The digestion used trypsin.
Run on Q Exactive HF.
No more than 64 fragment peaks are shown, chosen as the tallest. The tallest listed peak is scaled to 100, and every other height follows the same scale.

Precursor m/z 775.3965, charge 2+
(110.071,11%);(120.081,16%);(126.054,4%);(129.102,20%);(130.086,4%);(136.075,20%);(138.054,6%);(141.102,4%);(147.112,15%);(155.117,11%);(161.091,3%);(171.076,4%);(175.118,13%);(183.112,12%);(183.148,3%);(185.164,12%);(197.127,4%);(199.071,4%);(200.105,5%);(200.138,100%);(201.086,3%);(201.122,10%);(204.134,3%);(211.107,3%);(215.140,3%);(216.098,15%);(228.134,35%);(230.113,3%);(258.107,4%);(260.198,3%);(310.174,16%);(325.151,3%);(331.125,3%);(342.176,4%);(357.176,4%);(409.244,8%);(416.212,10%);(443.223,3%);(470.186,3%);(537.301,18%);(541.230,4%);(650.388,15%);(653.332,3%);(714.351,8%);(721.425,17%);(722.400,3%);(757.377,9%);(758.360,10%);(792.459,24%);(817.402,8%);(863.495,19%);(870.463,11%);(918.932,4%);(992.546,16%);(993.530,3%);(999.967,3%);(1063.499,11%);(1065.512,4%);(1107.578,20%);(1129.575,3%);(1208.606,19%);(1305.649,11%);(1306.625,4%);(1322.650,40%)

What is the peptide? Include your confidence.
NINTDEAAALGAVYK
Chance of being right: 99%

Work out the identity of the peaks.
y1-H2O+ at 129.102 | y1-NH3+ at 130.086 | imm Y at 136.075 | y1+ at 147.112 | a2+ at 200.138 | EA internal at 201.086 | b2-NH3+ at 211.107 | NT internal at 216.098 | b2+ at 228.134 | y2+ at 310.174 | b3-NH3+ at 325.151 | NTD internal at 331.125 | b3+ at 342.176 | y3+ at 409.244 | b4+ at 443.223 | y5+ at 537.301 | b5-NH3+ at 541.230 | y6+ at 650.388 | y7+ at 721.425 | y8+ at 792.459 | y9+ at 863.495 | y10+ at 992.546 | y11+ at 1107.578 | y12+ at 1208.606 | y13+ at 1322.650

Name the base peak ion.
m/z 200.138 is assigned as a2+, that is, the first 2 residues (NI), charge 1+, minus CO.

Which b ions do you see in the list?
b2, b3 and b4.

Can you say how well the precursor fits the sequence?
Calculated m/z 775.3965 implies an error of 0.0 ppm.